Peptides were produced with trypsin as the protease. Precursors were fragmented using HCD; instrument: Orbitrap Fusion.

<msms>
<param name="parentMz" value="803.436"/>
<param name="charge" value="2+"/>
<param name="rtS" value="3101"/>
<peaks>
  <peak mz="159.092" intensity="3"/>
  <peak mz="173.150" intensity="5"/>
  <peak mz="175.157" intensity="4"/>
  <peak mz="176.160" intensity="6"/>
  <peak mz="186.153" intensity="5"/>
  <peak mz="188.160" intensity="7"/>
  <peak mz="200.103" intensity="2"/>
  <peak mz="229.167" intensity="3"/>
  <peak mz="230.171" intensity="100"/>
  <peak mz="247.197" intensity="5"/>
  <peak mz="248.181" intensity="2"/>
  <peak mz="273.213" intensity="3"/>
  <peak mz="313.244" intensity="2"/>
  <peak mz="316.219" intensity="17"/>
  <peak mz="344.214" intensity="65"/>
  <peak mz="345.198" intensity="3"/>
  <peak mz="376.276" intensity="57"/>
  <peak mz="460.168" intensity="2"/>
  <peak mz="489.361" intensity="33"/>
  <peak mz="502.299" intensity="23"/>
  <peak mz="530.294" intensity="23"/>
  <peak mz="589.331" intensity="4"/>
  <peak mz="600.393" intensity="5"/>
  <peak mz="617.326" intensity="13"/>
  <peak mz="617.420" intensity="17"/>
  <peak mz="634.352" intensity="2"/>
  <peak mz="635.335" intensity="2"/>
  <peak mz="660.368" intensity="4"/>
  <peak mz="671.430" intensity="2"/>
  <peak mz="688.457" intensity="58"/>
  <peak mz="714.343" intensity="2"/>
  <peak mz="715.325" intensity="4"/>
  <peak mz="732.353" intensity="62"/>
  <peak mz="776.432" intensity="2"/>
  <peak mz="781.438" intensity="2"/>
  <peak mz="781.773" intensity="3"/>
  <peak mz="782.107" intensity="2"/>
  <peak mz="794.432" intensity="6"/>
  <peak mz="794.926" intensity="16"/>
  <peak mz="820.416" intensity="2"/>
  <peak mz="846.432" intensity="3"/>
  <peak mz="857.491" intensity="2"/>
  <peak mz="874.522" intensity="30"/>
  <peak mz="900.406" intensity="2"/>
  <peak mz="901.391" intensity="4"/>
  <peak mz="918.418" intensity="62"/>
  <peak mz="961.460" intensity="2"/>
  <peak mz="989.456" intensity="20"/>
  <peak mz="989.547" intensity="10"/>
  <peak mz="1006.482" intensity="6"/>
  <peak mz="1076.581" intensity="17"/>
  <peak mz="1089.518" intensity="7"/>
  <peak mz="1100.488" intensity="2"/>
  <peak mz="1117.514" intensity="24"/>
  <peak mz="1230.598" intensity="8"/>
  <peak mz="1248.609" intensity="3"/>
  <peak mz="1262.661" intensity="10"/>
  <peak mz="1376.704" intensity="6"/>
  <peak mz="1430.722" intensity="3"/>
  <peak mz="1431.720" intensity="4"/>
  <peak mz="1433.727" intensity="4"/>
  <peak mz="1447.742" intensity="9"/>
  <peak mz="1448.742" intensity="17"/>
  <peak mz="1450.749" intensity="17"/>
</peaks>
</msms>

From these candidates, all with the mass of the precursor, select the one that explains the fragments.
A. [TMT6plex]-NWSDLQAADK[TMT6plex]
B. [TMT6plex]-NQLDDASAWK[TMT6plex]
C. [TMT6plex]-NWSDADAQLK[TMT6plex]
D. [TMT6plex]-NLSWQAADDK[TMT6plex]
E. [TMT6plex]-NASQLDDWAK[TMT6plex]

Choice C, [TMT6plex]-NWSDADAQLK[TMT6plex]. b and y ions that find a matching peak: 10 for A, 4 for B, 16 for C, 4 for D and 4 for E.

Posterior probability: 99%
Marked peaks: 159.09 = immonium W, 200.10 = int. AQ, 230.17 = tag ion, 316.22 = a1, 344.21 = b1, 376.28 = y1, 489.36 = y2, 502.30 = a2, 530.29 = b2, 589.33 = a3, 600.39 = y3-NH3, 617.33 = b3, 617.42 = y3, 671.43 = y4-NH3, 688.46 = y4, 714.34 = b4-H2O, 715.33 = b4-NH3, 732.35 = b4, 794.43 = parent-H2O^2, 794.93 = parent-NH3^2, 857.49 = y6-NH3, 874.52 = y6, 900.41 = b6-H2O, 901.39 = b6-NH3, 918.42 = b6, 961.46 = a7, 989.46 = b7, 989.55 = y7, 1076.58 = y8, 1089.52 = a8, 1100.49 = b8-NH3, 1117.51 = b8, 1230.60 = b9, 1262.66 = y9